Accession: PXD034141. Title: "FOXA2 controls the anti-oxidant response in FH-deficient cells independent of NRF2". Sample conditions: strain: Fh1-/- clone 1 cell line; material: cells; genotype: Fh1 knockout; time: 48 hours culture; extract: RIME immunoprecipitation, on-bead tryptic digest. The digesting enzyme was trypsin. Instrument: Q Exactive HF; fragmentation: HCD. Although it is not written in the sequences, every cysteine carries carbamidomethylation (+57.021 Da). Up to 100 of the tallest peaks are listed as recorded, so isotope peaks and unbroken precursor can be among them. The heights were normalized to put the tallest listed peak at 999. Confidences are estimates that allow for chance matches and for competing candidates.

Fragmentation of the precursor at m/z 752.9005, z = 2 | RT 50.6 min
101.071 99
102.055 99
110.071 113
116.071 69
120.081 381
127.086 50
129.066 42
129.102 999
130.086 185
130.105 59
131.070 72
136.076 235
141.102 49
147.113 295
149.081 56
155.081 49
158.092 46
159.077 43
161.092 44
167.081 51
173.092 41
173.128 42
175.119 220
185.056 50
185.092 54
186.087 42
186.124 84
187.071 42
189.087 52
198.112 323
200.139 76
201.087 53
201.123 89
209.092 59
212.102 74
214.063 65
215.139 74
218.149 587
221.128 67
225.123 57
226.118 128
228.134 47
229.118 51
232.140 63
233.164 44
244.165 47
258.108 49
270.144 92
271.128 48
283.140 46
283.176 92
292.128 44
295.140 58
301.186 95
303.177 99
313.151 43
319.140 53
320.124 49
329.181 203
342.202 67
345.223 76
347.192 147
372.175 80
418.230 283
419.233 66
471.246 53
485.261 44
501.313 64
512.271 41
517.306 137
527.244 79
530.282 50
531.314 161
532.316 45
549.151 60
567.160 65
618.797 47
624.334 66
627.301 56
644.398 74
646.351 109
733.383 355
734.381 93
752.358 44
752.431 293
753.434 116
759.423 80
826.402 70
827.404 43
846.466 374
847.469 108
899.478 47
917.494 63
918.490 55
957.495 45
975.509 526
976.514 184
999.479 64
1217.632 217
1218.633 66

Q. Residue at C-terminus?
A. R (arginine).

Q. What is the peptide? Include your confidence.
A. TSVK[Glutaryl]ELSEVGSVR
ID confidence: strong, 90%
Lower-ranked matches: none

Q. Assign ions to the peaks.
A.
* 975.509 = y9
* 846.466 = y8
* 733.383 = y7
* 175.119 = y1
* 1217.632 = y10
* 976.514 = y9 13C
* 517.306 = y5
* 646.351 = y6
* 847.469 = y8 13C
* 102.055 = E immonium
* 734.381 = y7 13C
* 270.144 = b3-H2O
* 1218.633 = y10 13C
* 471.246 = internal VK[Glutaryl]E
* 189.087 = b2
* 530.282 = b4
* 158.092 = y1-NH3
* 957.495 = y9-H2O
* 161.092 = a2
* 485.261 = internal K[Glutaryl]EL
* 512.271 = b4-H2O

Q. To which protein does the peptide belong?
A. Plectin (Plec, Q9QXS1), residues 3480 to 3492.

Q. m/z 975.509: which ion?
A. Identity of m/z 975.509: y9 - the last 9 residues (ELSEVGSVR), charge 1+.

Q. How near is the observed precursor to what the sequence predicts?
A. theoretical_mz=752.8963; error=+5.6 ppm.